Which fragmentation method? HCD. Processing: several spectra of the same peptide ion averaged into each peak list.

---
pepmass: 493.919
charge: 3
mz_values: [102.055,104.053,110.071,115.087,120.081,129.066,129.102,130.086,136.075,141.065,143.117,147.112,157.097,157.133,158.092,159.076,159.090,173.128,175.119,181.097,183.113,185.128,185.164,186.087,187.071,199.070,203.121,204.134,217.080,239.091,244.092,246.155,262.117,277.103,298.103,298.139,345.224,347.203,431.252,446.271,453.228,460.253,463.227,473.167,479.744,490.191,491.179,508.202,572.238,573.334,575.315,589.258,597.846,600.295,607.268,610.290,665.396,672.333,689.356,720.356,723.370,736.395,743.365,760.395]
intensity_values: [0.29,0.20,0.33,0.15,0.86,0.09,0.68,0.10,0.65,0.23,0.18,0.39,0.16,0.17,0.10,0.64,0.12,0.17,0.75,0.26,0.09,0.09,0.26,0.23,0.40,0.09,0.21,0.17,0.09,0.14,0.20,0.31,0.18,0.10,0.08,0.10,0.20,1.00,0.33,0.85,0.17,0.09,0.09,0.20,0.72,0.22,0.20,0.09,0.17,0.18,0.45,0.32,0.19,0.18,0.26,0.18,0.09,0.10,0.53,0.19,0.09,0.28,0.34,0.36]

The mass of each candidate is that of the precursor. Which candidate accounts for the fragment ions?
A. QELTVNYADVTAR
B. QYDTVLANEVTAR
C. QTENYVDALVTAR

B, that is, QYDTVLANEVTAR. The counts of b and y ions that match are 4 for A, 10 for B and 4 for C.

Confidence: confident
Marked peaks: 347.203 -> y3 | 446.271 -> y4 | 175.119 -> y1 | 136.075 -> imm Y | 689.356 -> y6 | 575.315 -> y5 | 760.395 -> y7 | 743.365 -> y7-NH3 | 589.258 -> b5-H2O | 246.155 -> y2 | 102.055 -> imm E | 607.268 -> b5 | 490.191 -> b4-H2O | 491.179 -> b4-NH3 | 720.356 -> b6 | 672.333 -> y6-NH3 | 158.092 -> y1-NH3 | 508.202 -> b4